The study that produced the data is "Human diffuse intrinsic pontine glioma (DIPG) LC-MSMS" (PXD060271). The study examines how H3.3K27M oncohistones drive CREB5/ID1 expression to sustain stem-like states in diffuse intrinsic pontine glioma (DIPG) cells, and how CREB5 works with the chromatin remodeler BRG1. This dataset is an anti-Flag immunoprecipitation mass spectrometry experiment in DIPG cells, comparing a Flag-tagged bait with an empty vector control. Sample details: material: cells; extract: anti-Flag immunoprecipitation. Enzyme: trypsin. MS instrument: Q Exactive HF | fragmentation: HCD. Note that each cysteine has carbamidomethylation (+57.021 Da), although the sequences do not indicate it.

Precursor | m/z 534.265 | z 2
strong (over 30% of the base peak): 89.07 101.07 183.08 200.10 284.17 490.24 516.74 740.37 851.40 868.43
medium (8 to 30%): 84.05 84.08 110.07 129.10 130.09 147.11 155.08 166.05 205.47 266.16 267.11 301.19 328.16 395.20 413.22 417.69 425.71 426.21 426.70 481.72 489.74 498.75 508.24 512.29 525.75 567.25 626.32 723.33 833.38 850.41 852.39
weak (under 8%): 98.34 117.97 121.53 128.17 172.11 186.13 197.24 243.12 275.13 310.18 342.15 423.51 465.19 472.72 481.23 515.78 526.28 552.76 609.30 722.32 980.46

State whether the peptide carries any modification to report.
None to report.

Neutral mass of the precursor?
Take the m/z, subtract 1.00728, multiply what remains by 2, and you get 1066.515 Da.

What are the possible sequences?
1) AQQNNVEHK: 0.99

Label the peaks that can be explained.
y1 +K 147.11 | y2 +H 284.17 | y3 +E 413.22 | y4 +V 512.29 | y5 +N 626.32 | y6 +N 740.37 | y7 +Q 868.43 | y8++ +Q 498.75 | b2 +AQ 200.10 | b3 +Q 328.16 | y1-H2O 129.10 | y1-NH3 130.09 | y2-H2O 266.16 | y3-H2O 395.20 | y5-NH3 609.30 | y7-H2O 850.41 | y7-NH3 851.40 | y7-H2O++ 425.71 | y7-NH3++ 426.21 | y8-H2O++ 489.74 | y8-NH3++ 490.24 | b2-NH3 183.08 | a2 172.11 | parent-NH3++ 525.75 | EH internal 267.11 | imm(E-H2O) 84.05 | imm(K-NH3) 84.08 | imm(Q) 101.07 | imm(H) 110.07

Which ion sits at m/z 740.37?
The peak at m/z 740.37 is assigned to y6, which represents the last 6 residues (NNVEHK), charge 1+.